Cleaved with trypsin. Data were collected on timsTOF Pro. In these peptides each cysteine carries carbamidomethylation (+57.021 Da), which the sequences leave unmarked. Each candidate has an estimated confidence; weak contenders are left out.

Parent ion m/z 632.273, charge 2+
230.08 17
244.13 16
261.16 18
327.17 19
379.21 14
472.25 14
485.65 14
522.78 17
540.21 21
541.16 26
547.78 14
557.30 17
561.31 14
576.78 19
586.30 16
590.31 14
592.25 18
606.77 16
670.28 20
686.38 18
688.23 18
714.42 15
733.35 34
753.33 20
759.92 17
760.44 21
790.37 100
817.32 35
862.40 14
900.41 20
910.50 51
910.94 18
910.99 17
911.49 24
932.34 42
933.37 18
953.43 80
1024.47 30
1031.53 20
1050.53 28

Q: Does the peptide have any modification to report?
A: Yes. Modification(s): oxidation on M5.

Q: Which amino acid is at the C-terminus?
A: Lysine, i.e. K.

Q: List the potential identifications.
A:
* LAFDM[Oxidation]YDMNK 0.85
* LAFDMYDM[Oxidation]NK 0.10
Same sequence; the site is what is uncertain.

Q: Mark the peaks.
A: {"261.16": "y2", "670.28": "y5", "817.32": "y6", "932.34": "y7", "540.21": "y8^2", "244.13": "y2-NH3", "753.33": "y6-CH4SO"}

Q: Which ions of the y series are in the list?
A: y2, y5, y6, y7 and y8.